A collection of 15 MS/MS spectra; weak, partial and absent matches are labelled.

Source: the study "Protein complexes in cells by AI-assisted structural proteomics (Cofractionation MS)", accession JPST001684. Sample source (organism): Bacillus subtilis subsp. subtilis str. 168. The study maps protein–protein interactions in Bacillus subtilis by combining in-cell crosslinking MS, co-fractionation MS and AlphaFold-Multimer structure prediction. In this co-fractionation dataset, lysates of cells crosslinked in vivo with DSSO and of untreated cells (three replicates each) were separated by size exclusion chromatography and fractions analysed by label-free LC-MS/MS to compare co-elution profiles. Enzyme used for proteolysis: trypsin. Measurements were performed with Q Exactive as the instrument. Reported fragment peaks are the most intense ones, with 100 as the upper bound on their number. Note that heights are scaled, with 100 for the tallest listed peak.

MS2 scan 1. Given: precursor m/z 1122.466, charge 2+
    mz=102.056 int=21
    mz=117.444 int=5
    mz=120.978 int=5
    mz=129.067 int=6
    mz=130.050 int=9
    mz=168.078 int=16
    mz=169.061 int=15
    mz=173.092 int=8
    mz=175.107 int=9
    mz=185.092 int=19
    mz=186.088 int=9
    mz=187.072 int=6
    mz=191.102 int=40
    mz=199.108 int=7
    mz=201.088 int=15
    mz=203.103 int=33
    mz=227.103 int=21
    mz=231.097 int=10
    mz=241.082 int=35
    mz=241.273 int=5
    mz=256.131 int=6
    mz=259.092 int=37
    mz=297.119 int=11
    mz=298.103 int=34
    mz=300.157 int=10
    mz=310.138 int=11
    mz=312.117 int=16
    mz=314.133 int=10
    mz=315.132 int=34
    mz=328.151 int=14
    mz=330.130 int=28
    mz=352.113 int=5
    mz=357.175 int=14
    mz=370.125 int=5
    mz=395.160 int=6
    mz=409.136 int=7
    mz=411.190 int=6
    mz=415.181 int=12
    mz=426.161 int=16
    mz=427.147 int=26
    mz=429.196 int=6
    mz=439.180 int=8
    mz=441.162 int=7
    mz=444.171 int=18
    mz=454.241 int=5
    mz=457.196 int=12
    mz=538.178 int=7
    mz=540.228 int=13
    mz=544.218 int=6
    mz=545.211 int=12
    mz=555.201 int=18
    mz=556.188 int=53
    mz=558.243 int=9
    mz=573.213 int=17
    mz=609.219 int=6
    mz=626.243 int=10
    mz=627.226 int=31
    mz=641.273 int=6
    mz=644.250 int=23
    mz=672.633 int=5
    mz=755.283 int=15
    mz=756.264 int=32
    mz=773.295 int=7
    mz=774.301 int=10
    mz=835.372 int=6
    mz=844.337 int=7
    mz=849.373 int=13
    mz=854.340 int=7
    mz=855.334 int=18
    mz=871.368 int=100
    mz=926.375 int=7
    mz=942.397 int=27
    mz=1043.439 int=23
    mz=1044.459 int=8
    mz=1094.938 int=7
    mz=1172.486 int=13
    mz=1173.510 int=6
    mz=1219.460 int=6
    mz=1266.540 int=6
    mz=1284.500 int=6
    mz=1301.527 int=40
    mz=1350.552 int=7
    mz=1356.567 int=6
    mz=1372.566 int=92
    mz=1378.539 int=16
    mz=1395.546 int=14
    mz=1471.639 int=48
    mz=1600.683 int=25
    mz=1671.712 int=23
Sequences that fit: unknown

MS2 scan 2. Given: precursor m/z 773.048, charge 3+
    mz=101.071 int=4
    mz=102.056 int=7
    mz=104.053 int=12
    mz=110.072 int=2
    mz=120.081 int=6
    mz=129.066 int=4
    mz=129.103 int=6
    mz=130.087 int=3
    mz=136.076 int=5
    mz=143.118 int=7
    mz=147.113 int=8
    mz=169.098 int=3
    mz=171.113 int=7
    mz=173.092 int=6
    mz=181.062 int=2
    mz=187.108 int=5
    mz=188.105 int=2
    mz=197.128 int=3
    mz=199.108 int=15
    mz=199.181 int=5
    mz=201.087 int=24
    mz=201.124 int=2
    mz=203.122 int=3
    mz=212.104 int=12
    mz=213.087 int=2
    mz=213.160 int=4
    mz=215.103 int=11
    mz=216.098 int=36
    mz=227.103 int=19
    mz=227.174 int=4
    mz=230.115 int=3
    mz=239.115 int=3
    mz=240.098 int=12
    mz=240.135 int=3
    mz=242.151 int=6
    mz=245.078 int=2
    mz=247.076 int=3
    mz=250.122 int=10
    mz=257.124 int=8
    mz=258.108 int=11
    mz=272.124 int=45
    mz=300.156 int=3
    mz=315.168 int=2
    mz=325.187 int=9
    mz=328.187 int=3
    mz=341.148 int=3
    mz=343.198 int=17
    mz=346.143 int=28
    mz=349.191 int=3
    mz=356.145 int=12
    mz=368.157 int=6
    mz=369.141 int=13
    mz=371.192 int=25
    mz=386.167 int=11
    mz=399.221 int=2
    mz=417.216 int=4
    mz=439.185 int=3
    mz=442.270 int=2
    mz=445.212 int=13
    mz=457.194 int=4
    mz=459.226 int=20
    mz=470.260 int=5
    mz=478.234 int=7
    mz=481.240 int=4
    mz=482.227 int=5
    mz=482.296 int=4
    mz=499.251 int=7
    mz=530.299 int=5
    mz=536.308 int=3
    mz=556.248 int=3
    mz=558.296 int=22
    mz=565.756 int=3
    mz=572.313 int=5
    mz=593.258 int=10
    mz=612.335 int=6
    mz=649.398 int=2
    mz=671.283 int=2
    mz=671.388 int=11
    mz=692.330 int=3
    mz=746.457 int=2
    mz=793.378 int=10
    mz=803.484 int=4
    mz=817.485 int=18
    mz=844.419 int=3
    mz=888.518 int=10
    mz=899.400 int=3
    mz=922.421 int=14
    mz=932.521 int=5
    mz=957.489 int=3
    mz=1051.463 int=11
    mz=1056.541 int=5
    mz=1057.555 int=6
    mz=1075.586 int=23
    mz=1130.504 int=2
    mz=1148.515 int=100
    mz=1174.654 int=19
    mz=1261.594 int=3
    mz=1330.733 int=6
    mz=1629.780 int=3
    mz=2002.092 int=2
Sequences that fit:
1) VDMVLIQQEIPEETVDEVCK, 0.90
Peak labels: {"101.071": "immonium Q", "102.056": "immonium E", "104.053": "immonium M", "129.103": "y1-H2O", "130.087": "y1-NH3", "147.113": "y1", "187.108": "a2", "215.103": "b2", "250.122": "y2", "346.143": "b3", "349.191": "y3", "356.145": "internal-PEE", "368.157": "internal-QQE-H2O", "371.192": "internal-QEI", "386.167": "internal-QQE", "417.216": "a4", "445.212": "b4", "457.194": "internal-PEET", "459.226": "internal-DMVL", "478.234": "y4", "499.251": "internal-IQQE", "530.299": "a5", "558.296": "b5", "565.756": "y10-H2O^2", "593.258": "y5", "692.330": "y6", "793.378": "y7", "922.421": "y8", "1051.463": "y9", "1056.541": "b9", "1130.504": "y10-H2O", "1148.515": "y10", "1261.594": "y11"}

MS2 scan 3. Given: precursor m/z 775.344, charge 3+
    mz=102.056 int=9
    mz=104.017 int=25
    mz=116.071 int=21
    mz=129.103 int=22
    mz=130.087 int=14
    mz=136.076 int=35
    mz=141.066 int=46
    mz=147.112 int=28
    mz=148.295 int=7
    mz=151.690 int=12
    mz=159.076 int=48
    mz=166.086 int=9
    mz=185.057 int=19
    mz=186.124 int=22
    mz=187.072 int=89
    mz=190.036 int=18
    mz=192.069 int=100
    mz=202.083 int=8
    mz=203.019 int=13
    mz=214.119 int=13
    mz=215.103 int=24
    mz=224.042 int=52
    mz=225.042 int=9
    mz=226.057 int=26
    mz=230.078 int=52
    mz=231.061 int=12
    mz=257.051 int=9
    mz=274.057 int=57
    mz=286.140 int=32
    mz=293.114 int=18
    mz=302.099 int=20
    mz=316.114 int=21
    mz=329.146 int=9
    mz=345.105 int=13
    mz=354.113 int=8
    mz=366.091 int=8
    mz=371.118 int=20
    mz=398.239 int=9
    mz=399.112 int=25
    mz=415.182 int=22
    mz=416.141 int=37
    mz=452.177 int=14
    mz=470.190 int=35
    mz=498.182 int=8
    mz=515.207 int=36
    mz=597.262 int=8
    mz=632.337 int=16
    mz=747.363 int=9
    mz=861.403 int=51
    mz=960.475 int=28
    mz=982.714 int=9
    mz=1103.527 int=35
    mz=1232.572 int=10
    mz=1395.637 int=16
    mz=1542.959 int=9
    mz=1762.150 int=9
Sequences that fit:
1) ADDNVVDAEYEE(+14.02)VNDDQNKK, 0.85
2) other, 0.15
Modifications: methylation on E12
Explained intensity: 47%
Bond coverage: 12 of 19
Peak labels: {"102.056": "immonium E", "129.103": "y1-H2O", "130.087": "y1-NH3", "136.076": "immonium Y", "147.112": "y1", "159.076": "a2", "187.072": "b2", "286.140": "internal-VDA", "302.099": "b3", "316.114": "internal-DAE", "329.146": "internal-DNV", "345.105": "internal-DDN", "399.112": "b4-NH3", "415.182": "internal-VDAE", "416.141": "b4", "498.182": "b5-NH3", "515.207": "b5", "632.337": "y5", "747.363": "y6", "861.403": "y7", "960.475": "y8", "1103.527": "y9", "1232.572": "y10", "1395.637": "y11"}

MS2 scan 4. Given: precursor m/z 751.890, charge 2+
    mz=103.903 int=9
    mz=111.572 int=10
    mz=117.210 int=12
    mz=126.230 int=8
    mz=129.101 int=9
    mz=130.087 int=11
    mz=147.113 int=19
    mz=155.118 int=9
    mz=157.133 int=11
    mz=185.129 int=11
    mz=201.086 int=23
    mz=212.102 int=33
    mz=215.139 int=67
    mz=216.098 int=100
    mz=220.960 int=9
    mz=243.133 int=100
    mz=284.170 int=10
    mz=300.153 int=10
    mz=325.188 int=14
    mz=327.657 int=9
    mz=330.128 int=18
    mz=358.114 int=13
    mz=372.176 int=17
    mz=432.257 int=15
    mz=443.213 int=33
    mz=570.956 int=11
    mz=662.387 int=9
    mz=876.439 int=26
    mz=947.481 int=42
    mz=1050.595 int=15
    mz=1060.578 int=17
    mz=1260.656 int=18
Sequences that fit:
1) LEEALASVE(+14.02)DWVK, 0.60
2) LEEALASVED(+14.02)WVK, 0.30
3) other, 0.10
The doubt is over which residue is modified.
Peak labels, assuming the first: {"129.101": "y1-H2O", "130.087": "y1-NH3", "147.113": "y1", "157.133": "internal-AL-CO", "185.129": "internal-AL", "201.086": "internal-EA", "215.139": "a2", "243.133": "b2", "330.128": "internal-EEA", "372.176": "b3", "432.257": "y3", "443.213": "b4", "876.439": "y7", "947.481": "y8", "1060.578": "y9", "1260.656": "y11"}

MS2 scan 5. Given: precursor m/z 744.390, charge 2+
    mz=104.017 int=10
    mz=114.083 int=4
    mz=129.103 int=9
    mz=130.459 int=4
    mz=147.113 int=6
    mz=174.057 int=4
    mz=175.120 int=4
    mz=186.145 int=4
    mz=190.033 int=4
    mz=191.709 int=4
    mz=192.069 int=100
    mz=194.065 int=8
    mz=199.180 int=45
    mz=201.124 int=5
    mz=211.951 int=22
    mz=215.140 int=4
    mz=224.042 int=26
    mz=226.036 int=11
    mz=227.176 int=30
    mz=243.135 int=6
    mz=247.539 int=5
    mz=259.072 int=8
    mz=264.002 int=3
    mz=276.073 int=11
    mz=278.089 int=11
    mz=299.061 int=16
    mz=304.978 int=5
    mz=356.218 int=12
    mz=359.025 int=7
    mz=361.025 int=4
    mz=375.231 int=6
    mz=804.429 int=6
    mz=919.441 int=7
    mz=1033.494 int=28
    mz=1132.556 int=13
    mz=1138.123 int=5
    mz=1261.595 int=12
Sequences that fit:
1) LLEVNDSLNDISR, 0.99
Modifications: none
Explained intensity: 35%
Bond coverage: 7 of 12
Peak labels: {"175.120": "y1", "199.180": "a2", "227.176": "b2", "356.218": "b3", "375.231": "y3", "804.429": "y7", "919.441": "y8", "1033.494": "y9", "1132.556": "y10", "1261.595": "y11"}

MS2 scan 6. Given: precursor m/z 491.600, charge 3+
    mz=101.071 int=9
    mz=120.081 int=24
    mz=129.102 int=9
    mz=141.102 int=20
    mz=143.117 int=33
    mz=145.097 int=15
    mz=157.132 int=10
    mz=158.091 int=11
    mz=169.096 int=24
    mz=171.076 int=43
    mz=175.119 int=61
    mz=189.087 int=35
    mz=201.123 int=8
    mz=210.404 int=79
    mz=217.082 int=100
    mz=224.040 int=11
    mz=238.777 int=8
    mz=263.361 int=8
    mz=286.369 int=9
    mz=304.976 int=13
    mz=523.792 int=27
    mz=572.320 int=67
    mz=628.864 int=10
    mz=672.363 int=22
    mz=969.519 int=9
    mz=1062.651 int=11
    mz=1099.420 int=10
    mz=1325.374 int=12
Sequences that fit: no confident match

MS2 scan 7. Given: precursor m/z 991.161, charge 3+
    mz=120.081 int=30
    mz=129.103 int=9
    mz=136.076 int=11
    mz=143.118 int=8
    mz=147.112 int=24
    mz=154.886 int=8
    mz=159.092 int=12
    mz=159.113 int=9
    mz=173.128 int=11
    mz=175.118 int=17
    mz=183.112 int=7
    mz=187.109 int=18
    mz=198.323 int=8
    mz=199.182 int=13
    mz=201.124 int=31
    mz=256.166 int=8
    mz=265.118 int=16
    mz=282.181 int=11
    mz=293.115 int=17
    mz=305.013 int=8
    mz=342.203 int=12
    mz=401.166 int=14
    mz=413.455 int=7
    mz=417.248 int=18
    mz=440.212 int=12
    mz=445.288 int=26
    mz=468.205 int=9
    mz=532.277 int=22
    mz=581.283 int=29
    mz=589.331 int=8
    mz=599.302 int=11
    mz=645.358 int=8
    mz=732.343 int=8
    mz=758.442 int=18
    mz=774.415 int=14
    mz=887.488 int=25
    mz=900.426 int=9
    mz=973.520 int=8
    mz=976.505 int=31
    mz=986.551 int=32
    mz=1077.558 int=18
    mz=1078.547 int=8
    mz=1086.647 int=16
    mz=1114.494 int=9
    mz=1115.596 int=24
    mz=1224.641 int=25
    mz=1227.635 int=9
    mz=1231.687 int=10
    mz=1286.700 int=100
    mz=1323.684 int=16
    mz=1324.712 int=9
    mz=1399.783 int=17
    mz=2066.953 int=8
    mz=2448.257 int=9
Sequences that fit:
1) EQDLLLSC[+71.0371]GETISSVVFTSMLLDNGVK at M+2, 0.90
Peak labels: {"120.081": "immonium F", "129.103": "y1-H2O", "147.112": "y1", "342.203": "internal-DLL", "417.248": "y4", "468.205": "b4-H2O", "532.277": "y5", "581.283": "b5-H2O", "599.302": "b5", "645.358": "y6", "758.442": "y7", "976.505": "y9", "1077.558": "y10", "1224.641": "y11", "1323.684": "y12"}

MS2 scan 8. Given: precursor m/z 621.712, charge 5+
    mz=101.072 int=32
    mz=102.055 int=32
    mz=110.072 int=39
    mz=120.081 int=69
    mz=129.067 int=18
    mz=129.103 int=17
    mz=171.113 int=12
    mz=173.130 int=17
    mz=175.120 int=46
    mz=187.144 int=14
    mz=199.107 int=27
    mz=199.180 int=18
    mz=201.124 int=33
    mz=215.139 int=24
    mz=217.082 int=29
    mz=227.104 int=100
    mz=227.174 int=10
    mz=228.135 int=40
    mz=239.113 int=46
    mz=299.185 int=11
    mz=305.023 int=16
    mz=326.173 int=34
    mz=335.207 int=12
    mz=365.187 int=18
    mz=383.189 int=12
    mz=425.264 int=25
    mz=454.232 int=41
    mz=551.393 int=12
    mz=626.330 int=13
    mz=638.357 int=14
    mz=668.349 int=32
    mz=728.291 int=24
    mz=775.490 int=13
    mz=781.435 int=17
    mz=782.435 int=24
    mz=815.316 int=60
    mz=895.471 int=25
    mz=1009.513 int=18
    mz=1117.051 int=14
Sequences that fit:
1) THESDTGSPEVQIAILTDSINNLNEHLR at M+1, 0.90
Modifications: none
Explained intensity: 47%
Bond coverage: 9 of 27
Peak labels: {"101.072": "immonium Q", "102.055": "immonium E", "110.072": "immonium H", "175.120": "y1", "239.113": "b2", "326.173": "internal-PEV", "425.264": "y3", "454.232": "internal-PEVQ", "668.349": "y5", "728.291": "b7", "781.435": "y6", "782.435": "y6 isotope", "815.316": "b8", "895.471": "y7", "1009.513": "y8"}

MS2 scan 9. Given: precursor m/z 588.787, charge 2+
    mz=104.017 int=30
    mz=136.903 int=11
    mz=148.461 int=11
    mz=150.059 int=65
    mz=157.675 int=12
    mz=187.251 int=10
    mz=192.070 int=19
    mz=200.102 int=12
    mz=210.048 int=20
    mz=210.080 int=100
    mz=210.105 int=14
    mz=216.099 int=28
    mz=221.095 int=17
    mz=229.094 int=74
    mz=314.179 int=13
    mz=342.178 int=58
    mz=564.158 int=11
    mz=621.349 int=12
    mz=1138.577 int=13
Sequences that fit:
1) NNILSQASQAM, 0.80
2) other, 0.20
Peak labels: {"150.059": "y1", "200.102": "internal-QA", "216.099": "internal-SQ", "221.095": "y2", "229.094": "b2", "314.179": "a3", "342.178": "b3"}

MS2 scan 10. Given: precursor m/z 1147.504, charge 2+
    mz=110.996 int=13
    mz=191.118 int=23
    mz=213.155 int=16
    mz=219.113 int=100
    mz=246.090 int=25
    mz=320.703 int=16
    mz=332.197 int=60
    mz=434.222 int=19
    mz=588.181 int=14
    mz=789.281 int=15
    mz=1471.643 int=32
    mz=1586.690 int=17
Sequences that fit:
1) FALMNMDGMTYDELDLSGE(+14.02)K, 0.35
2) other, 0.65
Peak labels: {"191.118": "a2", "219.113": "b2", "246.090": "internal-MN", "332.197": "b3", "434.222": "y4", "1471.643": "y13", "1586.690": "y14"}

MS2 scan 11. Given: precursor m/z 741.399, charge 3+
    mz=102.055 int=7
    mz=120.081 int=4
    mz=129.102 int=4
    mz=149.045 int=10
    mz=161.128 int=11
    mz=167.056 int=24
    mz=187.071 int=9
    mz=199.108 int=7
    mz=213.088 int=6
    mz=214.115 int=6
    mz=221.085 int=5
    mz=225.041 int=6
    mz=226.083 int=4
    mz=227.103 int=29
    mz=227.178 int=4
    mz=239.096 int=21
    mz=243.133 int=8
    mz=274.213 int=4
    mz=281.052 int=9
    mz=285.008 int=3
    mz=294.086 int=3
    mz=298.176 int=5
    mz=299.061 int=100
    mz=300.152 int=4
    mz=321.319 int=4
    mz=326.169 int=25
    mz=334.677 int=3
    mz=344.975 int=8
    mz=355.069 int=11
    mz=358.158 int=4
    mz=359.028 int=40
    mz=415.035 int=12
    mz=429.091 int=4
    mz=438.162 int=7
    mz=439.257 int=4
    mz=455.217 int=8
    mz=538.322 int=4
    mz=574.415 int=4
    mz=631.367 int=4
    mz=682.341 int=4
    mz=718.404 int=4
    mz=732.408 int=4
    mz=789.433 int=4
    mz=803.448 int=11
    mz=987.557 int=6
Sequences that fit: unassigned

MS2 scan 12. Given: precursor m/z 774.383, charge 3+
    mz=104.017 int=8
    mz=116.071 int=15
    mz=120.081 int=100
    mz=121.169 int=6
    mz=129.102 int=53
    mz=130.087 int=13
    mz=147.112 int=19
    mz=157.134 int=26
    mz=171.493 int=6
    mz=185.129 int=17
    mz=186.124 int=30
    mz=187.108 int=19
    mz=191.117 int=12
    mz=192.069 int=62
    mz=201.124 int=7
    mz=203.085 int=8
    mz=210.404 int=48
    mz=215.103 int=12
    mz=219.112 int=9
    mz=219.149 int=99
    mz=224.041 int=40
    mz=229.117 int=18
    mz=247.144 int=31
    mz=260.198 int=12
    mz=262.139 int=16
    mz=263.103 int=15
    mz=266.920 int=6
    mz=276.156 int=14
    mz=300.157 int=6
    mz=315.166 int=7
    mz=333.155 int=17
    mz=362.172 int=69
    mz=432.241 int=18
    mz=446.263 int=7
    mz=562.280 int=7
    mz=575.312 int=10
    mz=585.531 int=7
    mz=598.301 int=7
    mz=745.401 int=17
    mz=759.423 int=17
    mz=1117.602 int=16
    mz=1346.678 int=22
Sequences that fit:
1) VFDVEEAGKTDEEIALE(+14.02)GIDK, 0.25
2) VFDVEEAGKTDEEIALEGID(+14.02)K, 0.05
3) other, 0.70
The doubt is over which residue is modified.
Peak labels, assuming the first: {"120.081": "immonium F", "129.102": "y1-H2O", "130.087": "y1-NH3", "147.112": "y1", "157.134": "internal-IA-CO", "185.129": "internal-IA", "186.124": "internal-GK", "187.108": "internal-DV-CO", "201.124": "internal-VE-CO", "215.103": "internal-DV", "219.149": "a2", "229.117": "internal-VE", "247.144": "b2", "262.139": "y2", "263.103": "internal-FD", "362.172": "b3", "432.241": "y4", "575.312": "y5", "759.423": "y7", "1346.678": "y12"}

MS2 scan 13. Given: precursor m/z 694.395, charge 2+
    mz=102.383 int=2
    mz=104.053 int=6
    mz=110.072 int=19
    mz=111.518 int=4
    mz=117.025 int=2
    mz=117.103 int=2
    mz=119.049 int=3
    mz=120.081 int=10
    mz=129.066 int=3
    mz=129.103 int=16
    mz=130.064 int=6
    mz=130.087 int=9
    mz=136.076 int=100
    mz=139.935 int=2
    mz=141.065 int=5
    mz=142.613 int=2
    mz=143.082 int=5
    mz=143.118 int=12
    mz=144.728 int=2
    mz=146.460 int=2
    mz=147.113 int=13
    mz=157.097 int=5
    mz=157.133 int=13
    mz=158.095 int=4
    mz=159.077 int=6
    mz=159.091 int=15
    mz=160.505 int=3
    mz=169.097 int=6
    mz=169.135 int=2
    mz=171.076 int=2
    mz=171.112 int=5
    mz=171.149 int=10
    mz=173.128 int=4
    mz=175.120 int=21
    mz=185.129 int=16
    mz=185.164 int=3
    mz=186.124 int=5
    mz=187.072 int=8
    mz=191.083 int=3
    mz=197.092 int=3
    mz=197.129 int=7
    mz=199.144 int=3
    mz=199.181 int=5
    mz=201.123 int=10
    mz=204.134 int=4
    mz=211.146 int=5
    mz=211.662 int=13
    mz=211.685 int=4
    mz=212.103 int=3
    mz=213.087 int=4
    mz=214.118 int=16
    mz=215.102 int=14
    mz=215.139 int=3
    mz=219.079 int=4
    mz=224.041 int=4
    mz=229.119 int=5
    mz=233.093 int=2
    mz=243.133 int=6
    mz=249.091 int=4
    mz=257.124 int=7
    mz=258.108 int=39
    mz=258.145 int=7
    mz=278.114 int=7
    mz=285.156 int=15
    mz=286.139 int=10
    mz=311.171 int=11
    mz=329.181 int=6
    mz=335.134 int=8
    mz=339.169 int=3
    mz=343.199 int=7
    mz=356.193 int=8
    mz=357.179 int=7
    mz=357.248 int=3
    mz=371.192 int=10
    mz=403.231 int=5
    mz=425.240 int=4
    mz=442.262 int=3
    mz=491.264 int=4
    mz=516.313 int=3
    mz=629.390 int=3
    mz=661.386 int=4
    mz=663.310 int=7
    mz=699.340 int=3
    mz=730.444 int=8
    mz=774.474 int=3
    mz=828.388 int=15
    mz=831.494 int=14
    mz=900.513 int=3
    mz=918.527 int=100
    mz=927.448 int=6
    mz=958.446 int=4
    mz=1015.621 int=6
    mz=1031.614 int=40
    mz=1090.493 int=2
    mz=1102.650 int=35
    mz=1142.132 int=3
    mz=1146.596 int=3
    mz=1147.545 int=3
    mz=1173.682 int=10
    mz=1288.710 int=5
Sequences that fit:
1) VN(+0.98)AAISTTLLLDR, 0.98
Modifications: deamidation on N2
Explained intensity: 39%
Bond coverage: 11 of 12
Peak labels: {"158.095": "y1-NH3", "175.120": "y1", "197.092": "b2-H2O", "215.102": "b2", "258.108": "internal-N(+0.98)AA", "258.145": "a3", "286.139": "b3", "329.181": "a4", "339.169": "b4-H2O", "343.199": "internal-AAIS", "357.179": "b4", "371.192": "internal-N(+0.98)AAI", "403.231": "y3", "516.313": "y4", "629.390": "y5", "730.444": "y6", "831.494": "y7", "900.513": "y8-H2O", "918.527": "y8", "1031.614": "y9", "1102.650": "y10", "1173.682": "y11", "1288.710": "y12"}

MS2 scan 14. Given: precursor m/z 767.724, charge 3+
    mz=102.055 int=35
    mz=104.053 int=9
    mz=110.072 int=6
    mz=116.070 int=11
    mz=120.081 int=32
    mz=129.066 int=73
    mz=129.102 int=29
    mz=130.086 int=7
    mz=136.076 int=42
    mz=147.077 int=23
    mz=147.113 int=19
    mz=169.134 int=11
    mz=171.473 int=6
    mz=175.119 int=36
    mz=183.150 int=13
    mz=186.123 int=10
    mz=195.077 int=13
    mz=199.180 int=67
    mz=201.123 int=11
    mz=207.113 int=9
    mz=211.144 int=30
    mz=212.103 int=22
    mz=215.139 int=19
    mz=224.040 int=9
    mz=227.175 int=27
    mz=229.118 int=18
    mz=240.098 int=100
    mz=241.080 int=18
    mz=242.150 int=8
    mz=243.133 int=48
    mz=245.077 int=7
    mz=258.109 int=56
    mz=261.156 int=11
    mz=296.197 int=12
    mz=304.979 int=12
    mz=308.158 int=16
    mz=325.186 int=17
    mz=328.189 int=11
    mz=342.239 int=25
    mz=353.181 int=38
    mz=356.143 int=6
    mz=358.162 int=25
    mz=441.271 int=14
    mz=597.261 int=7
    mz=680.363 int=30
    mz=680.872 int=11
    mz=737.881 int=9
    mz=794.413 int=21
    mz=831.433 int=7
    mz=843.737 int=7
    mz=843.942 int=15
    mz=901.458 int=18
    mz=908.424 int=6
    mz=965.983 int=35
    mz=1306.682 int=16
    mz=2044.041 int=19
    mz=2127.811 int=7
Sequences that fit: unassigned

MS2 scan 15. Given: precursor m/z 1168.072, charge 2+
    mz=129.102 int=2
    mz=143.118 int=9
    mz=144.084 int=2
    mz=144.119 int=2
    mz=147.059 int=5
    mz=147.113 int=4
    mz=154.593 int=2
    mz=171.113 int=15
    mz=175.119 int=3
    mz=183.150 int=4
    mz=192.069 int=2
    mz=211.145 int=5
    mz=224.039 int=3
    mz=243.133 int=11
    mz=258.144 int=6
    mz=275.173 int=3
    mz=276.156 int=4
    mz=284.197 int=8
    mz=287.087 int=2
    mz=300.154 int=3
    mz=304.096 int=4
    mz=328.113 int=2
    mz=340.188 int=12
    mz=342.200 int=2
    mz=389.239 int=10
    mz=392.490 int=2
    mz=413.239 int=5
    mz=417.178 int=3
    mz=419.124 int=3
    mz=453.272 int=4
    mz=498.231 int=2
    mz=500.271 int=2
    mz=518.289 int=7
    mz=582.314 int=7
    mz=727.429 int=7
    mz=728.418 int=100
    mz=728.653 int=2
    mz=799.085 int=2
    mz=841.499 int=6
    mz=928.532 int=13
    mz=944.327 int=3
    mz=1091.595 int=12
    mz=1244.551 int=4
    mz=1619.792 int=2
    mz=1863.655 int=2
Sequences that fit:
1) AVIEC[+71.0371]EDADNLYSIPLELQ[+0.9840]K, 0.90
Peak labels: {"129.102": "y1-H2O", "143.118": "a2", "144.119": "a2 isotope", "147.113": "y1", "171.113": "b2", "183.150": "internal-IP-CO", "211.145": "internal-IP", "243.133": "internal-IE", "258.144": "y2-H2O", "276.156": "y2", "284.197": "b3", "304.096": "internal-EC[+71.0371]", "340.188": "internal-PLE", "342.200": "internal-VIE", "389.239": "y3", "413.239": "b4", "417.178": "internal-IEC[+71.0371]", "419.124": "internal-C[+71.0371]ED", "453.272": "internal-IPLE", "500.271": "y4-H2O", "518.289": "y4", "582.314": "internal-PLELQ[+0.9840]", "728.418": "y6", "841.499": "y7", "928.532": "y8", "1091.595": "y9", "1244.551": "b11", "1619.792": "y14"}